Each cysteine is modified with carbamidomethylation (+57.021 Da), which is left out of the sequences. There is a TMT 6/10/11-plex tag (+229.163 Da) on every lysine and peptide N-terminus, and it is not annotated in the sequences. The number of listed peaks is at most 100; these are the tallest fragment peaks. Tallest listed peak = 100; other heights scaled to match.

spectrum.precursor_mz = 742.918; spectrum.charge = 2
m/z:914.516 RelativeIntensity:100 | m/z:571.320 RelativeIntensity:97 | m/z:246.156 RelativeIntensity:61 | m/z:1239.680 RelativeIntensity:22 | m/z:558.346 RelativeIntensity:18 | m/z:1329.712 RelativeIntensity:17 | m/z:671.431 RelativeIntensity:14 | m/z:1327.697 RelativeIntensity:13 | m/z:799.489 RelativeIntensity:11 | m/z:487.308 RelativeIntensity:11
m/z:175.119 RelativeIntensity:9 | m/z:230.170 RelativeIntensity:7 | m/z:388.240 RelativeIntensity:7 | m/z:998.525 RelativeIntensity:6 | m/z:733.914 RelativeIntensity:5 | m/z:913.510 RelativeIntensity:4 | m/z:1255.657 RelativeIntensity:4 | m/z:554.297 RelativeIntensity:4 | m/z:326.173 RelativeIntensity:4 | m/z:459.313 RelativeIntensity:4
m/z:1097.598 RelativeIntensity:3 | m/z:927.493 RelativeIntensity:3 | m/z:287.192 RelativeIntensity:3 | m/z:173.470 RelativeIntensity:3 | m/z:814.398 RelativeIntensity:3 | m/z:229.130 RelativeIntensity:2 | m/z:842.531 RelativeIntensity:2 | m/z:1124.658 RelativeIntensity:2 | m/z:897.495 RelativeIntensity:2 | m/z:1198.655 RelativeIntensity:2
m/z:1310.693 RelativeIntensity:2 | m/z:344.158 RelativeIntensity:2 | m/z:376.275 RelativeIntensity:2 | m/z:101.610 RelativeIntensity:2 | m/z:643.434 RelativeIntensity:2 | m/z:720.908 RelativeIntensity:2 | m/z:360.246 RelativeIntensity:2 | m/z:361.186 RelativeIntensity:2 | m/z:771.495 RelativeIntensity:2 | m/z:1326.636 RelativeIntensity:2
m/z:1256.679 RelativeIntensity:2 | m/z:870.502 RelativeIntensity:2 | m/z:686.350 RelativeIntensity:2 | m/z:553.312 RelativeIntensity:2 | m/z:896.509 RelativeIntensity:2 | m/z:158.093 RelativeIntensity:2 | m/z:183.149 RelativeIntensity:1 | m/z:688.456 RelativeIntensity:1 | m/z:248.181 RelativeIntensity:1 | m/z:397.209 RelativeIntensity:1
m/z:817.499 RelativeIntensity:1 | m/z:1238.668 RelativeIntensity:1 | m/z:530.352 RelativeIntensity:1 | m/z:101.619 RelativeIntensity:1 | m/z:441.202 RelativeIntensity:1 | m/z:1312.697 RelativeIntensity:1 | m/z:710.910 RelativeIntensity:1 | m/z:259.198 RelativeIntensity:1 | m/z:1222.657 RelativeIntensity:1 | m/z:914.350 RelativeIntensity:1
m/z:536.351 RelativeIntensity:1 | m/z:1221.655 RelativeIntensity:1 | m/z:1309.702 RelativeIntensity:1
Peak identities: y1-NH3 = 158.093, y1 = 175.119, y2-NH3 = 229.130, intact tag = 230.170, y2 = 246.156, a1 = 259.198, b1 = 287.192, int. DPI = 326.173, y3-NH3 = 344.158, a2 = 360.246, y3 = 361.186, b2 = 388.240, int. PIN(deam)A = 397.209, int. DPIN(deam) = 441.202, a3 = 459.313, b3 = 487.308, a4 = 530.352, y5-NH3 = 554.297, b4 = 558.346, y5 = 571.320, a5 = 643.434, b5 = 671.431, y6 = 686.350, precursor-H2O++ = 733.914, a6 = 771.495, b6 = 799.489, b7-H2O = 896.509, b7-NH3 = 897.495, b7 = 914.516, y8 = 927.493, y9 = 998.525, y10 = 1097.598, b9 = 1124.658, y11 = 1198.655, b10-NH3 = 1222.657, b10 = 1239.680
Putative peptide: GTVALQDPIN(deam)AR [0.99]
Modifications: deamidation on N10
Share of listed intensity explained: 85%

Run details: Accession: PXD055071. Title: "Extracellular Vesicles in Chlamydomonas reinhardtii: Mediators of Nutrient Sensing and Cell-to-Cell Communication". The sample under study is from Chlamydomonas reinhardtii. Conditions of this sample: material: extracellular vesicles from culture medium. Peptides were produced with trypsin as the protease. Instrument = Orbitrap Fusion; fragmentation = HCD.